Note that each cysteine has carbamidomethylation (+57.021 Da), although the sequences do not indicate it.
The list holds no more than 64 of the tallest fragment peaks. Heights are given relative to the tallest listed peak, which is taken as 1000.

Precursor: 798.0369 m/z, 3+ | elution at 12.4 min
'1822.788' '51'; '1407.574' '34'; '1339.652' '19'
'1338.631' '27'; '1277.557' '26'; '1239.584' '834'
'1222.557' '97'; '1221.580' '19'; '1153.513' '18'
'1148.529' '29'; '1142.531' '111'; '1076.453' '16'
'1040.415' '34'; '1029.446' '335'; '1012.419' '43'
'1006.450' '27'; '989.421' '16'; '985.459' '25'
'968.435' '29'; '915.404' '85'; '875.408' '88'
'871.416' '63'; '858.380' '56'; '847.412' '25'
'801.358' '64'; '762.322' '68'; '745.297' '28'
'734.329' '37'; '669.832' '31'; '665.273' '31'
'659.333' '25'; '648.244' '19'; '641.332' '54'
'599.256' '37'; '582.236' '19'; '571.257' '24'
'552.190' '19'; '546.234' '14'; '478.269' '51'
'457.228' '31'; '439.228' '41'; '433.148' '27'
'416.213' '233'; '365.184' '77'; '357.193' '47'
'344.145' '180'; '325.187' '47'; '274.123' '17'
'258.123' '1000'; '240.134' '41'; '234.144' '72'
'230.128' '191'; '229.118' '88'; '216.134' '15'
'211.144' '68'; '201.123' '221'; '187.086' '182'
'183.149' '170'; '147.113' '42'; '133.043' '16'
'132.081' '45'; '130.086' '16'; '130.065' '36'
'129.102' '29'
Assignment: DIDLICSNALEYNPDKDPGDK [confident]
Mods: only the fixed ones; Molecular formula: C101H158N26O39S; Calculated monoisotopic mass: 2391.0900 Da; Precursor mass error: -0.5 ppm; Bond coverage: 11 of 20; Measured neutral mass: 2391.089 Da; Order not fixed by the main ion series: D1-I2, C6-L10, P14-D15, K16-D17, P18-D20
What each peak is: 129.102 [y1-H2O], 130.086 [y1-NH3], 133.043 [imm(C(cam))], 147.113 [y1], 201.123 [a2], 229.118 [b2], 344.145 [b3], 416.213 [y4], 433.148 [int. CSNA], 457.228 [b4], 641.332 [y6-H2O], 659.333 [y6], 871.416 [y8], 968.435 [y17²⁺], 985.459 [y9], 1148.529 [y10], 1277.557 [y11], 1822.788 [y16]

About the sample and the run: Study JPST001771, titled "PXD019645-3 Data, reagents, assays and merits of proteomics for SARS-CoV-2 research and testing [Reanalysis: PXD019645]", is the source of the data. Experimental condition: material: cells. The enzyme used for digestion was trypsin. MS used: Orbitrap Fusion Lumos.